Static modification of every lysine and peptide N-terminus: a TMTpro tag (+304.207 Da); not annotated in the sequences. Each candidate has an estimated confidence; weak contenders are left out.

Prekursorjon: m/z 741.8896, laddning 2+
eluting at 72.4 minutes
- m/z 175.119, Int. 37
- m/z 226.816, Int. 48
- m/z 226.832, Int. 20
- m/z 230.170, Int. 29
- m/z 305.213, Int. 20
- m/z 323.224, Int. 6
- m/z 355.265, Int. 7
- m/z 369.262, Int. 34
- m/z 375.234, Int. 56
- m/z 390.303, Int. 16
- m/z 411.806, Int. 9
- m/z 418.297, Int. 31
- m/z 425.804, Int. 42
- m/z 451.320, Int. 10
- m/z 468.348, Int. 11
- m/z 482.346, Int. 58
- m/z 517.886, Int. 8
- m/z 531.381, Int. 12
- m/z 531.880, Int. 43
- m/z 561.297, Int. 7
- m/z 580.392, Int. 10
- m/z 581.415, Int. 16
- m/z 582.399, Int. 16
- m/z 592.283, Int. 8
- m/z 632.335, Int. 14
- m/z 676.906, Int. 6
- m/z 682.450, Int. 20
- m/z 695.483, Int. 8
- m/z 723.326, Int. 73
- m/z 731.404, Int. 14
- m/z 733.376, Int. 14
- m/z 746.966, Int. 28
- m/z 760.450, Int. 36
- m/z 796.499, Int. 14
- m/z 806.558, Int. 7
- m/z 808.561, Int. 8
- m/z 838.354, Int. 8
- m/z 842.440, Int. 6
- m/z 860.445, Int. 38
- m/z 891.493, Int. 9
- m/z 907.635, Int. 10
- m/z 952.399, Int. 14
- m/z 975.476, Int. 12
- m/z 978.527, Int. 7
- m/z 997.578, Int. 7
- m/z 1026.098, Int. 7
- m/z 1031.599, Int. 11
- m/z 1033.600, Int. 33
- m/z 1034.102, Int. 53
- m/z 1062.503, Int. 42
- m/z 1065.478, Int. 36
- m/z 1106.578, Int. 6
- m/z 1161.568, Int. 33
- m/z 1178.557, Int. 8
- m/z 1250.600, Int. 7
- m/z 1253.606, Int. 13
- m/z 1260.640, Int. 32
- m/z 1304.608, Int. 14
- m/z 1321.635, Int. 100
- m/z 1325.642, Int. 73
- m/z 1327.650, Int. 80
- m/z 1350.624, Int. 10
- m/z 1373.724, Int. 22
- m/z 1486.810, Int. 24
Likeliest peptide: ILNDMSQMAR - firm
Mods: only the fixed ones
Elemental formula: C55[13C]7H108N16[15N]2O19S2
Calculated monoisotopic mass: 1481.7655 Da
Precursor mass error: -0.6 ppm
Share of listed intensity explained: 22%
Bonds covered: 8 of 9
Source protein: Gene product involved in ubiquinone production (aarF, Q6MQN8)
Protein's organism: Bdellovibrio bacteriovorus
Observed mass: 1481.765 Da
Stretches of unproven order: M8-A9
Peak labels:
| m/z | ion |
|---|---|
| 175.119 | y1 |
| 305.213 | tag ion |
| 390.303 | a1 |
| 418.297 | b1 |
| 531.381 | b2 |
| 592.283 | y5 |
| 723.326 | y6 |
| 733.376 | prec-NH3(2+) |
| 760.450 | b4 |
| 838.354 | y7 |
| 891.493 | b5 |
| 952.399 | y8 |
| 978.527 | b6 |
| 1065.478 | y9 |
| 1106.578 | b7 |

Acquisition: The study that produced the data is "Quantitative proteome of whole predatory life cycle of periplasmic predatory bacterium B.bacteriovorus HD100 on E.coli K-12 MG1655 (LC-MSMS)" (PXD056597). This sample is of Bdellovibrio bacteriovorus HD100 origin. The peptides come from proteins digested with trypsin. The measurements were made on Orbitrap Fusion Lumos.